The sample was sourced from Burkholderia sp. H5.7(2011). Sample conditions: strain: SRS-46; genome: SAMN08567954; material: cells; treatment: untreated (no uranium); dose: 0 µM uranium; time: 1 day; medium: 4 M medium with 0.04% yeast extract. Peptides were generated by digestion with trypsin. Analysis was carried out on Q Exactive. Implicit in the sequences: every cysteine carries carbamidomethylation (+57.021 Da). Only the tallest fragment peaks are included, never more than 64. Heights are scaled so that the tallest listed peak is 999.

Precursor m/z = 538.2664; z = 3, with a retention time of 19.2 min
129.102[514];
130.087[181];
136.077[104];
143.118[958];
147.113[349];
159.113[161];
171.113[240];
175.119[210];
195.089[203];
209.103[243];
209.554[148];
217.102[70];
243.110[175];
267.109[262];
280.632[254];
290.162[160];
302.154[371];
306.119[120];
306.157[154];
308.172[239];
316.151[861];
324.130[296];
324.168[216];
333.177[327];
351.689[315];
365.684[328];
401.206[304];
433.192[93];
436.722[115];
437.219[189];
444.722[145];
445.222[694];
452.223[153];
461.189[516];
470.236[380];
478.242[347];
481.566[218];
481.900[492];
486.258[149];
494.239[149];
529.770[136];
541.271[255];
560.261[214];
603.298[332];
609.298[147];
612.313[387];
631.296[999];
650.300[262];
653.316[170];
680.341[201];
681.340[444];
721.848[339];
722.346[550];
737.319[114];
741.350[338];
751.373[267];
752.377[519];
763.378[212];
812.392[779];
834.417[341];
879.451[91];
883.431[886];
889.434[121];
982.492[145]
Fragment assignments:
631.30: b6+
143.12: a2+
883.43: y9+
316.15: b6++
812.39: y8+
722.35: y14++ isotope
461.19: internal HEGH
129.10: y1-H2O+
612.31: y6+
470.24: y4+
147.11: y1+
721.85: y14++
741.35: y7+
603.30: a6+
365.68: b7++
333.18: y3+
401.21: b8++
324.13: internal HEG
267.11: internal HE
541.27: y5+
209.10: internal AH
171.11: b2+
308.17: b3+
481.57: y14+++
195.09: internal GH
437.22: b4+
130.09: y1-NH3+
653.32: y13++
290.16: b3-H2O+
452.22: y4-H2O+
494.24: b5+
982.49: y10+
306.12: internal HEG-H2O
436.72: b9++
Top candidate: AVHEGHVAAEAAHGEK
Assignment confidence: 99%
Close rivals: nothing close
Molecular formula: C68H105N23O23; Theoretical neutral mass: 1611.7754 Da; Backbone bonds with an ion: 13 of 15; Stretches of unproven order: A1-V2, G14-E15